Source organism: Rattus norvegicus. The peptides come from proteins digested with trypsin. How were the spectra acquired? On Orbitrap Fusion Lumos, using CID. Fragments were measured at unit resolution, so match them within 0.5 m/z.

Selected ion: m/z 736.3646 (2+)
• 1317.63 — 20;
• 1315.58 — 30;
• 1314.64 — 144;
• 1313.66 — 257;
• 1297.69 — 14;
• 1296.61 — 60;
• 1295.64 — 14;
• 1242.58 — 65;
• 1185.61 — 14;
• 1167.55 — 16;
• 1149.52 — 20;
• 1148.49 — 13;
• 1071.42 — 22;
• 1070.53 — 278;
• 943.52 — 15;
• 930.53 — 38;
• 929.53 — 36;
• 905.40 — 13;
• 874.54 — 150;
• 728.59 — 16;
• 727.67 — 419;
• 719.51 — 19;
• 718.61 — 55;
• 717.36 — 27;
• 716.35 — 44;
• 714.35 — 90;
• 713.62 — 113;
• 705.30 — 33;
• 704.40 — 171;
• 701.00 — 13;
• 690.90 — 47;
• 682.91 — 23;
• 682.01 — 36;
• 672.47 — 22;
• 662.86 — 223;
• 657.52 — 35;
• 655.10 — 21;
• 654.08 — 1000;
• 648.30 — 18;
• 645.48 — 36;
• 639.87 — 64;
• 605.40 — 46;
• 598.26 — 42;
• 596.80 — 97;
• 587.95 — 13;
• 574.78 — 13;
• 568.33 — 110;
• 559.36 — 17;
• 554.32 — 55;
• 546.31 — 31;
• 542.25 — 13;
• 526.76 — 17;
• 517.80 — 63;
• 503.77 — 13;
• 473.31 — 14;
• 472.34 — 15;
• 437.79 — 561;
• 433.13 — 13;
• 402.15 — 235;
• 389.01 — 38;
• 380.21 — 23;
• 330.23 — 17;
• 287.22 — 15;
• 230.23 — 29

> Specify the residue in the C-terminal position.
F, phenylalanine.

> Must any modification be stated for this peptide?
Yes, specifically a TMT 6/10/11-plex tag on the N-terminus, a TMT 6/10/11-plex tag on K3 and carbamidomethylation on C5.

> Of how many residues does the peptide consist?
Residues: 9.

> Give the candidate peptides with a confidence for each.
(+229.16)-GDK(+229.16)DC(+57.02)TGNF 99%

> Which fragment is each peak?
y5 at 598.26; y7 at 1070.53; b2 at 402.15; b4 at 874.54; b4^2 at 437.79; b5^2 at 517.80; b6^2 at 568.33; b7^2 at 596.80; b8^2 at 654.08; p-H2O^2 at 727.67; y7 isotope at 1071.42

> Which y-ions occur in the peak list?
y5 and y7.